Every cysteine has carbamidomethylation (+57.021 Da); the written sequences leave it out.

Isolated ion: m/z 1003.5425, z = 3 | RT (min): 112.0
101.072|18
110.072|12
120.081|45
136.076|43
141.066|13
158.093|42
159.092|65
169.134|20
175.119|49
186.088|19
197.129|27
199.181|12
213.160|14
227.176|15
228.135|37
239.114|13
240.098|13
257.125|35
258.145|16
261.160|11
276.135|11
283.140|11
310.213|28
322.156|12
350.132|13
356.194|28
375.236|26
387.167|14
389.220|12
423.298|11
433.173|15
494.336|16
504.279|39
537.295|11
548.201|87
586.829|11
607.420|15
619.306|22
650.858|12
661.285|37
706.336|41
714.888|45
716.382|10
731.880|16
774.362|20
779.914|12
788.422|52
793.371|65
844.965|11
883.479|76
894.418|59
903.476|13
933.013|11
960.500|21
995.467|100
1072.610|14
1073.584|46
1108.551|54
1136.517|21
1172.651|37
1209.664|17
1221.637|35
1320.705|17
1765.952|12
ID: ILTHFYQGIVQQFLVLLTTSSDESLR
Confidence: near certain
Chemical formula: C138H218N34O41; Calculated monoisotopic mass: 3007.6019 Da; Intensity explained: 67%; Bonds covered: 19 of 25; Precursor neutral mass: 3007.606 Da
Ion assignments: {"101.072": "Q immonium", "110.072": "H immonium", "120.081": "F immonium", "136.076": "Y immonium", "158.093": "y1-NH3", "175.119": "y1", "186.088": "internal QG", "199.181": "a2", "213.160": "internal IV", "227.176": "b2", "228.135": "internal VQ", "239.114": "internal TH", "257.125": "internal QQ", "261.160": "internal FL", "276.135": "internal QF", "310.213": "b3-H2O", "356.194": "internal VQQ", "375.236": "y3", "389.220": "internal QFL", "504.279": "y4", "537.295": "b9++", "586.829": "b10++", "619.306": "y5", "650.858": "b11++", "706.336": "y6", "714.888": "b12++", "779.914": "b13-NH3++", "788.422": "b13++", "793.371": "y7", "844.965": "b14++", "894.418": "y8", "903.476": "b7", "960.500": "b8", "995.467": "y9", "1073.584": "b9", "1108.551": "y10", "1172.651": "b10", "1221.637": "y11", "1320.705": "y12"}

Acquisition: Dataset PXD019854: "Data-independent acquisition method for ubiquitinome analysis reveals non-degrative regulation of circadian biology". Organism of origin: Homo sapiens. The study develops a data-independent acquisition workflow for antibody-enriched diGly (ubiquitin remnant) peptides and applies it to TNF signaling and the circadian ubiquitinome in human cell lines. Experimental condition: strain: U2OS; material: cells; treatment: MG132 (proteasome inhibitor); dose: 10 µM; time: 4 h; medium: DMEM with 10% fetal bovine serum; extract: diGly (K-ε-GG) antibody enrichment; fraction: pool P2. Digestion of the proteins employed trypsin. Instrument: Q Exactive (fragmentation by HCD).